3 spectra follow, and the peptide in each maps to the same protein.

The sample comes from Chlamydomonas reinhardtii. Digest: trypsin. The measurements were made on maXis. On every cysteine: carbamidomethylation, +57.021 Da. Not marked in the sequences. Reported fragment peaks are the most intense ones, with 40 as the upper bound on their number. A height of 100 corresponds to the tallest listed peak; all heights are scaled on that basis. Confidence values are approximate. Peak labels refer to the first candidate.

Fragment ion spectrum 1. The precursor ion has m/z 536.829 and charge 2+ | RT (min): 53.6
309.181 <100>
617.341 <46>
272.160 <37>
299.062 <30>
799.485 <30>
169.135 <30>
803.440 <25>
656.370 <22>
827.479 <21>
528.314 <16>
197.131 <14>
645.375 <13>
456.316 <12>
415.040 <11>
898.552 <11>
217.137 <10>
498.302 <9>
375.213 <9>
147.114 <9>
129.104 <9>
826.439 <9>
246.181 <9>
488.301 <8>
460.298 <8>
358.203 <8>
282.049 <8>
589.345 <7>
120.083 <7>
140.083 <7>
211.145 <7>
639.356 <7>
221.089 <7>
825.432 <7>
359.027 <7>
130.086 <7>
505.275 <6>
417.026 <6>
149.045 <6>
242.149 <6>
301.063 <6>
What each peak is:
- immonium F, 120.08
- y1-H2O, 129.10
- y1-NH3, 130.09
- y1, 147.11
- y2, 246.18
- b3, 375.21
- y4, 456.32
- b4, 488.30
- precursor-NH3^2+, 528.31
- a5, 589.35
- b5, 617.34
- a7, 799.49
- b7, 827.48
- y8-H2O, 898.55
Best hit: RFALEPLVK [almost certain]

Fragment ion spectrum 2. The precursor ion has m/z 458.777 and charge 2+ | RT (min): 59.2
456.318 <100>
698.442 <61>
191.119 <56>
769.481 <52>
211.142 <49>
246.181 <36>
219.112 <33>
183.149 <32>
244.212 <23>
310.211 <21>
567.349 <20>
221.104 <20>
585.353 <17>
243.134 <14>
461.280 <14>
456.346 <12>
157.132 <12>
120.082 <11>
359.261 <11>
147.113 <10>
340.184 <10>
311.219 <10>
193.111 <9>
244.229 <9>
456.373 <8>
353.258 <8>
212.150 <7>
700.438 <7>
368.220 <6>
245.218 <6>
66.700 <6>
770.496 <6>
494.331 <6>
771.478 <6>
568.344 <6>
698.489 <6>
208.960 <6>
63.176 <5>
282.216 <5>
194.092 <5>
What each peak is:
- immonium F, 120.08
- y1, 147.11
- int(PL-CO), 183.15
- a2, 191.12
- int(PL), 211.14
- b2, 219.11
- int(LE), 243.13
- y2, 246.18
- int(PLV), 310.21
- int(LEP), 340.18
- y3, 359.26
- y4, 456.32
- y5-H2O, 567.35
- y6, 698.44
- y7, 769.48
Best hit: FALEPLVK [almost certain]

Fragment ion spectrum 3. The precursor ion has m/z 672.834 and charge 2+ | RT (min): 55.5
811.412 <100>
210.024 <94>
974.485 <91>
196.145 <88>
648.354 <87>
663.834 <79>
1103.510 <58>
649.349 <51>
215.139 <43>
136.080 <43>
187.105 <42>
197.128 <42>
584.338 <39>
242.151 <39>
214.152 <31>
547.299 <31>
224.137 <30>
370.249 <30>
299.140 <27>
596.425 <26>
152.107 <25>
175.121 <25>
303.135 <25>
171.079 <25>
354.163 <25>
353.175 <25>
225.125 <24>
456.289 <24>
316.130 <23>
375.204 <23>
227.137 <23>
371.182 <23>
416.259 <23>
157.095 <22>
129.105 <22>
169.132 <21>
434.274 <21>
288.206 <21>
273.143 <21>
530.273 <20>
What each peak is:
- y1, 175.12
- a2, 214.15
- b2-H2O, 224.14
- b2-NH3, 225.13
- b2, 242.15
- y2, 288.21
- b3-NH3, 354.16
- y3, 416.26
- y4-NH3, 530.27
- y4, 547.30
- y5, 648.35
- precursor-H2O^2+, 663.83
- y6, 811.41
- y7, 974.49
- y8, 1103.51
Best hit: QLEYYTMQLR [almost certain]

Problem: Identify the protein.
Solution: DNA-directed RNA polymerase subunit (CHLRE_01g018000v5, A8HPP5).

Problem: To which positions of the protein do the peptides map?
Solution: RFALEPLVK (57-65), FALEPLVK (58-65), QLEYYTMQLR (92-101).

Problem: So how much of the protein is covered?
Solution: Out of 124 residues, 19; that is 15%.